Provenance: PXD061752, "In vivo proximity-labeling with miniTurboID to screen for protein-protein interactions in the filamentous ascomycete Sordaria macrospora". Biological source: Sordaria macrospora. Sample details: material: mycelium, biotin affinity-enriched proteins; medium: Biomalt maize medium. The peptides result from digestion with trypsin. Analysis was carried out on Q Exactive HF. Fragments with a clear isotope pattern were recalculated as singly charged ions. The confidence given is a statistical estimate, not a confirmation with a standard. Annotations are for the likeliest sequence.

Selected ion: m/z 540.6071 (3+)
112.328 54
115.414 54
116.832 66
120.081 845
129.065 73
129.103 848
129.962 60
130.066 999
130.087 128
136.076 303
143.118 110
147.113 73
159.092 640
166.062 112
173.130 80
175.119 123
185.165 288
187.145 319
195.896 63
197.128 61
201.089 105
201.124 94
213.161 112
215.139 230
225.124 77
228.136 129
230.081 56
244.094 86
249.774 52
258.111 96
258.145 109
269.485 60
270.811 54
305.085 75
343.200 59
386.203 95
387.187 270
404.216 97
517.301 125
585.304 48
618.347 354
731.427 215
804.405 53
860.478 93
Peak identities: 129.103 is y_1-H2O, 130.066 is y_2-NH3 2+, 130.087 is y_1-NH3, 147.113 is y_1, 159.092 is imm(W), 258.145 is y_2-H2O, 343.200 is internal-TLQ, 386.203 is y_3-H2O, 387.187 is y_3-NH3, 404.216 is y_3, 517.301 is y_4, 618.347 is y_5, 731.427 is y_6, 860.478 is y_7
Rank 1: MKENWAELTLQEK
Confidence: 99%
Chemical formula: C71H114N18O23S
Calculated mass: 1618.8025 Da
Precursor mass error: -1.9 ppm
Explained intensity: 51%
Bonds covered: 6 of 12
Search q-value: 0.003
Protein: Cytochrome c oxidase polypeptide V (SMACR_04172, A0A8S8ZIF7)
Species: Sordaria macrospora
Measured neutral mass: 1618.799 Da
Order not shown by the fragments: M1-A6, Q11-E12